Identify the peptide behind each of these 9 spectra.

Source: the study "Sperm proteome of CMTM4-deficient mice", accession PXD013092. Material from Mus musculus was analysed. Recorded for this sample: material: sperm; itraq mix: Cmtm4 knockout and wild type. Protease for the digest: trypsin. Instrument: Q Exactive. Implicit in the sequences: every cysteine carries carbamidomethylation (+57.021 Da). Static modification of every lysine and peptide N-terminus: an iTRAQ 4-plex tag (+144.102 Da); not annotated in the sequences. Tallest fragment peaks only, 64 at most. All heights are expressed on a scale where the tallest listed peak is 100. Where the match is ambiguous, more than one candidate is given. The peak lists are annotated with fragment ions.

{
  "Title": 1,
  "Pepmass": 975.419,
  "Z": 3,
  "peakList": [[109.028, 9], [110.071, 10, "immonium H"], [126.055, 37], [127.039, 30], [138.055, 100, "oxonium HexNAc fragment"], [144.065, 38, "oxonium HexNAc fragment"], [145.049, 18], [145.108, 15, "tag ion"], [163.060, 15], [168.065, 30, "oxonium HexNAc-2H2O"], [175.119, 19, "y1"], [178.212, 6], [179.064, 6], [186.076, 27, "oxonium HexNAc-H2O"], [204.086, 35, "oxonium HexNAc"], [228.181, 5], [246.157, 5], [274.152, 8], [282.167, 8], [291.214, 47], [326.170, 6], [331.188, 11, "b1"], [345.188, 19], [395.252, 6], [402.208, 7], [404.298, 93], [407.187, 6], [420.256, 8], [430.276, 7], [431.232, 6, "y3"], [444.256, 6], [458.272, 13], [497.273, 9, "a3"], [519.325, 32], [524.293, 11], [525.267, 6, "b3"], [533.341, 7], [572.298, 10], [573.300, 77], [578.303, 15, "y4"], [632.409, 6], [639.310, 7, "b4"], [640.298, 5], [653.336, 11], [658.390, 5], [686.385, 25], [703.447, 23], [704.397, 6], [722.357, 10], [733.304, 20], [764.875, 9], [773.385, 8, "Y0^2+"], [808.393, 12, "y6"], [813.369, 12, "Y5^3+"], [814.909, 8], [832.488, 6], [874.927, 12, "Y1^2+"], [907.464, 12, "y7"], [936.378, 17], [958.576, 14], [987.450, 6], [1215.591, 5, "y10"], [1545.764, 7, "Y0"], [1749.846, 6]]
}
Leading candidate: WGHN[Glycan:HexNAc2Hex6]VTEFQQR, probability 90%
Modified residues: an N-glycan of composition HexNAc2Hex6 on N4; Chemical formula: C118[13C]3H186N23[15N]O59; Intensity explained: 37%

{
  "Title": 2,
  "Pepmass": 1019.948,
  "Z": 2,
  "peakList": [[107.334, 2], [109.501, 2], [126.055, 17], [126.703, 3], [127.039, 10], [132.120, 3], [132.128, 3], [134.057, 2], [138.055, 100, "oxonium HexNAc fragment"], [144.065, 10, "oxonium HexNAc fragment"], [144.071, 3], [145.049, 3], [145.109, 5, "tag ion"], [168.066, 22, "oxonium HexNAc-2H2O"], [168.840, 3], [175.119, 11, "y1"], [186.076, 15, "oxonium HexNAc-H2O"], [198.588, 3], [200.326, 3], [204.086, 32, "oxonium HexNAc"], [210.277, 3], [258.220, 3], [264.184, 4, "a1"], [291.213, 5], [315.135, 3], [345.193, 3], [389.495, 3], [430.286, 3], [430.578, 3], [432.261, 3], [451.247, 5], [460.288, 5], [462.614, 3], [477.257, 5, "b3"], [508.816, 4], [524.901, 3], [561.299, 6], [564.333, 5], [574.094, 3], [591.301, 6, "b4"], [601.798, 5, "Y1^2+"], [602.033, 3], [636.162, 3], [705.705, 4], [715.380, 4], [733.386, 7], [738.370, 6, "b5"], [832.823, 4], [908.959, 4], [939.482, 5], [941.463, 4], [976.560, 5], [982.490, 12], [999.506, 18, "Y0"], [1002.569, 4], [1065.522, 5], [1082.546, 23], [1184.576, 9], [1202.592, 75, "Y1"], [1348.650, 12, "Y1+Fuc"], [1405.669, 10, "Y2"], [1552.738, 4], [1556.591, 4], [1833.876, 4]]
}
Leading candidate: FGQN[Glycan:HexNAc2Hex3Fuc1]FSR isolated at M+1, probability 90%
Modified residues: an N-glycan of composition HexNAc2Hex3Fuc1 on N4; Chemical formula: C82[13C]3H132N15[15N]O41; Intensity explained: 59%

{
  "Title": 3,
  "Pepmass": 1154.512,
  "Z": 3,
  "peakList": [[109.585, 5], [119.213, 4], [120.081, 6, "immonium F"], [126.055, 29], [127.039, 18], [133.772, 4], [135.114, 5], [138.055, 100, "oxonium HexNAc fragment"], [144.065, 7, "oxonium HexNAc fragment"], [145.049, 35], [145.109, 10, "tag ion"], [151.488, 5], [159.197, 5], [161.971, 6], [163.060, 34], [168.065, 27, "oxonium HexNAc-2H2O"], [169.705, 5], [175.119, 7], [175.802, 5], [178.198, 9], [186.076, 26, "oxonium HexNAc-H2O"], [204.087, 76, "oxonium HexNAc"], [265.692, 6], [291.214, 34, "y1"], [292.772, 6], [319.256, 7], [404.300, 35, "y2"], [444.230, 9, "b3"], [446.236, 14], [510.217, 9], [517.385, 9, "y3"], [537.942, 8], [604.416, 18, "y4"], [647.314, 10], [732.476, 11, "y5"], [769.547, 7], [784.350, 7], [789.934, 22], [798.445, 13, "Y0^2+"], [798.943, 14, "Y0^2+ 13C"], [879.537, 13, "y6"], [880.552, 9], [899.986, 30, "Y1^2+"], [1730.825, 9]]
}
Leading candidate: AN[Glycan:HexNAc2Hex9]NSWFQSILK isolated at M+1, probability 90%
Modified residues: an N-glycan of composition HexNAc2Hex9 on N2; Chemical formula: C138[13C]6H230N20[15N]2O74; Intensity explained: 60%

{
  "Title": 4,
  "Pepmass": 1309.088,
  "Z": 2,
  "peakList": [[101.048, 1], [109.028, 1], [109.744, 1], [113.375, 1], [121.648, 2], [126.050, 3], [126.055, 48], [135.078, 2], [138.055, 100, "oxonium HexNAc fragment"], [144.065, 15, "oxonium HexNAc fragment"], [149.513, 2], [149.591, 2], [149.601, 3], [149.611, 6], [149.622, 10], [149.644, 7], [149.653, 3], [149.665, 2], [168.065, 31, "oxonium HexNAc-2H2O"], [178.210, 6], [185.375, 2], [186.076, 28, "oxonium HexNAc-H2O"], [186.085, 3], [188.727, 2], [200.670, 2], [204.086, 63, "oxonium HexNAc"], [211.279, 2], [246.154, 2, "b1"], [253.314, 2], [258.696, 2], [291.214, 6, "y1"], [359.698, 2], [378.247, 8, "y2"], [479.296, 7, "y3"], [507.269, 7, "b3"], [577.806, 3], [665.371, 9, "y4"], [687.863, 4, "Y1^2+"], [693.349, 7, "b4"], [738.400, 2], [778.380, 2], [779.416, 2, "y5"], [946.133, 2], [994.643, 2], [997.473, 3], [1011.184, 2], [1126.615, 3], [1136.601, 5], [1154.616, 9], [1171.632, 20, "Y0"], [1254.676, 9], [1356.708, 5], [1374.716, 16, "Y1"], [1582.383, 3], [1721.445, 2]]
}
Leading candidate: TFNWTSK, glycosylated (about 1445 Da of glycan, composition uncertain), taking the precursor as the M+1 isotope peak, probability 90%

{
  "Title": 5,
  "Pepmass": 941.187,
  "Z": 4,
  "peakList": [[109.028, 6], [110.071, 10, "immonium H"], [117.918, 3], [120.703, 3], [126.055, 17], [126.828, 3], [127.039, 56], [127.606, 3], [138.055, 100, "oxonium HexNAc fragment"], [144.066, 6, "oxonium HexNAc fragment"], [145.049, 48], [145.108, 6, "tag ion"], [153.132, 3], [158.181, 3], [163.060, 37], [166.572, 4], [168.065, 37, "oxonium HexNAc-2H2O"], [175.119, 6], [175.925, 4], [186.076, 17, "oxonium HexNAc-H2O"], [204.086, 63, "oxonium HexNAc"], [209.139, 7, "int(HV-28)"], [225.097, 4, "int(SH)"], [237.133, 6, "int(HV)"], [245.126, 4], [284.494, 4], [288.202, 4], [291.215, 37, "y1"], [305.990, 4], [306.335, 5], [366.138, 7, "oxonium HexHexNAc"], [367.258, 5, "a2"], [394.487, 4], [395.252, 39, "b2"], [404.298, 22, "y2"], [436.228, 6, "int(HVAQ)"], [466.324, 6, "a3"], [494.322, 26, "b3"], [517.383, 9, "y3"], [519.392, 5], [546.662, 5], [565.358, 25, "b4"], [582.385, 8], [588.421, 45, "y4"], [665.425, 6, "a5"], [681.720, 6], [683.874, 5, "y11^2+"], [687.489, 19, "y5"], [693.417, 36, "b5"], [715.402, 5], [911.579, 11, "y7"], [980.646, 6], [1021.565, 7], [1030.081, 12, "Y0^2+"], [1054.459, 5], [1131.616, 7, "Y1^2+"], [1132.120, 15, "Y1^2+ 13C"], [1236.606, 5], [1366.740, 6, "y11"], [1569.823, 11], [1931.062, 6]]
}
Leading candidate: LHVAQPEN[Glycan:HexNAc2Hex8]DSHVALLK, probability 90%
Modified residues: an N-glycan of composition HexNAc2Hex8 on N8; Chemical formula: C150[13C]6H257N27[15N]2O76; Intensity explained: 68%

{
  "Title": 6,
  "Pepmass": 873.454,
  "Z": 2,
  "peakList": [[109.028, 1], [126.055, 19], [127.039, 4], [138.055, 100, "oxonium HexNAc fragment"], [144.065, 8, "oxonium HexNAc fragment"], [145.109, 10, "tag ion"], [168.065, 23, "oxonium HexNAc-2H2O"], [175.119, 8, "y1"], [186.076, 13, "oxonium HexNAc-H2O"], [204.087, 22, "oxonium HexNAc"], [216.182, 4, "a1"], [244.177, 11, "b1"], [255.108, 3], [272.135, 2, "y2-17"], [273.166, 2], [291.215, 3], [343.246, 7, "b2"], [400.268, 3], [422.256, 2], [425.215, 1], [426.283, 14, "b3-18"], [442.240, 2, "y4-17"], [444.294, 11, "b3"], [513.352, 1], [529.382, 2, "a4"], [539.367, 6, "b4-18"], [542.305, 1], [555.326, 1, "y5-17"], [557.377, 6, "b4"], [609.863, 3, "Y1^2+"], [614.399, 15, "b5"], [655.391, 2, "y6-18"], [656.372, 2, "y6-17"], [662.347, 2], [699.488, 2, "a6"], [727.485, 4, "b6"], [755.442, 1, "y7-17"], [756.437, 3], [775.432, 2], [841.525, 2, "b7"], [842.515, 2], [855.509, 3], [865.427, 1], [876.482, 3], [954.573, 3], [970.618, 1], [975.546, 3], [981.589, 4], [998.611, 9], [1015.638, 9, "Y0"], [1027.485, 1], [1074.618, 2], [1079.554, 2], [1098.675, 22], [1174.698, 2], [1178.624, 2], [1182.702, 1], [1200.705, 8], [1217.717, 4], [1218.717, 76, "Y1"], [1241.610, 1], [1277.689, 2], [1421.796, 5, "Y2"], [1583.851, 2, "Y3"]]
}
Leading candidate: VVTLGLN[Glycan:HexNAc2Hex2]R, probability 90%
Modified residues: an N-glycan of composition HexNAc2Hex2 on N7; Chemical formula: C70[13C]3H128N15[15N]O32; Intensity explained: 74%

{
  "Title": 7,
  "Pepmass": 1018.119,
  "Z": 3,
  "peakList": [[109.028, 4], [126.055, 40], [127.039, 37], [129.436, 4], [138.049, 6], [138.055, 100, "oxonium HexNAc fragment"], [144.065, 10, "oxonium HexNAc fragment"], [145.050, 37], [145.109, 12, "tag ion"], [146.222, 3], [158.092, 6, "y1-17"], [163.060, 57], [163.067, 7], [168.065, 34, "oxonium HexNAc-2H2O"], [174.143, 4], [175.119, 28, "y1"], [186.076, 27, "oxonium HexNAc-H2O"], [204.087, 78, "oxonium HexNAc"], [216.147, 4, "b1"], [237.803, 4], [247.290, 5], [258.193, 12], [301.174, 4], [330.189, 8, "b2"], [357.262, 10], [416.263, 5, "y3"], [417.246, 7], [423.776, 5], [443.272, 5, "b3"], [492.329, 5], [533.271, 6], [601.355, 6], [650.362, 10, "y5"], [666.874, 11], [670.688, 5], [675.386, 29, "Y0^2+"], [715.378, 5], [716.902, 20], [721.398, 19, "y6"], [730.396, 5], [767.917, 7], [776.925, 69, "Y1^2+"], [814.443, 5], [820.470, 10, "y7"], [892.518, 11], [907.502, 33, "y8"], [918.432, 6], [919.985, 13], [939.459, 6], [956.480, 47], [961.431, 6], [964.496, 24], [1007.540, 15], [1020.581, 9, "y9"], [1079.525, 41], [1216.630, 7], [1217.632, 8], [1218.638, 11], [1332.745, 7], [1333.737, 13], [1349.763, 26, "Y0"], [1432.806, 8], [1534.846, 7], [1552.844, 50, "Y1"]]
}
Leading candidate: AN[Glycan:HexNAc2Hex8]LSVAYAQIR, probability 90%
Modified residues: an N-glycan of composition HexNAc2Hex8 on N2; Chemical formula: C121[13C]3H206N19[15N]O67; Intensity explained: 51%

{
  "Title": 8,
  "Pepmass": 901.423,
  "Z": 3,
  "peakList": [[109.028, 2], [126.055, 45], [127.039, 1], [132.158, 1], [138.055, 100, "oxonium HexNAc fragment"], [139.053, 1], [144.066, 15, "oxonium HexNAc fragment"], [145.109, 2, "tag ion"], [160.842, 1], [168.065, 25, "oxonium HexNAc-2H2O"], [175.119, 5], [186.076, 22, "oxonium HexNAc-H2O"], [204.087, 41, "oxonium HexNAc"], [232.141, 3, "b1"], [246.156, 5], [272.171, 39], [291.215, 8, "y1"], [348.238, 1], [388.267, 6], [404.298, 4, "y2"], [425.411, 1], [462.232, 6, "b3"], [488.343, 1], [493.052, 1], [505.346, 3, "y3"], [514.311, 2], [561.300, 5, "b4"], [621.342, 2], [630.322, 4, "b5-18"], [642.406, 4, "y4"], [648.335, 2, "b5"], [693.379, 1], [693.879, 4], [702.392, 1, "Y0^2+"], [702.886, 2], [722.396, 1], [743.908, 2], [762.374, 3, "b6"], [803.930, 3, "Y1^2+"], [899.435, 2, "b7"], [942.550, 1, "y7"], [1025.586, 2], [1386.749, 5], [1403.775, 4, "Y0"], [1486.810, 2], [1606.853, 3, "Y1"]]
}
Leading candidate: STEVSN[Glycan:HexNAc4Hex3]HTLK, probability 90%
Modified residues: an N-glycan of composition HexNAc4Hex3 on N6; Chemical formula: C104[13C]6H184N20[15N]2O55; Intensity explained: 66%

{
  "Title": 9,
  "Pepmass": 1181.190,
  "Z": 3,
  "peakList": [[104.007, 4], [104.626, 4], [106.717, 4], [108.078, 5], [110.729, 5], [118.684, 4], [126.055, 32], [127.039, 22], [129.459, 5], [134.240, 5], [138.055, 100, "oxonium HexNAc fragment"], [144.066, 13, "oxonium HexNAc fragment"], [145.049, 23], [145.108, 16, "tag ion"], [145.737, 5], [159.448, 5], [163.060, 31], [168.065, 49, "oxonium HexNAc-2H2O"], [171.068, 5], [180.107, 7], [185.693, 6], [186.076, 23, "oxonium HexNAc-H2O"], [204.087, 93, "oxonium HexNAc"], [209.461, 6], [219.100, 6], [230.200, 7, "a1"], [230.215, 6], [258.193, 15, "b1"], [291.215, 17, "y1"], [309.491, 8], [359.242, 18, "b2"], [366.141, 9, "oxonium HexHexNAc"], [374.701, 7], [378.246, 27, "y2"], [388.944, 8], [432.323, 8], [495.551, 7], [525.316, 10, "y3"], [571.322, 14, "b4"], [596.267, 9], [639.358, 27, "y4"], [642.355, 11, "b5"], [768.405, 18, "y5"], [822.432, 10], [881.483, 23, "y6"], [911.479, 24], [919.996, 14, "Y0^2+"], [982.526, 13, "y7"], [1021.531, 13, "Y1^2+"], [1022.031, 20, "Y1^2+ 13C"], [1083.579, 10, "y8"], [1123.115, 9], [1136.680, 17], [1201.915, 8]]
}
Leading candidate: ITPDANTTLENFSK with an N-glycan of composition HexNAc2Hex8 (+1702.581 Da) (unlocalised), probability 90%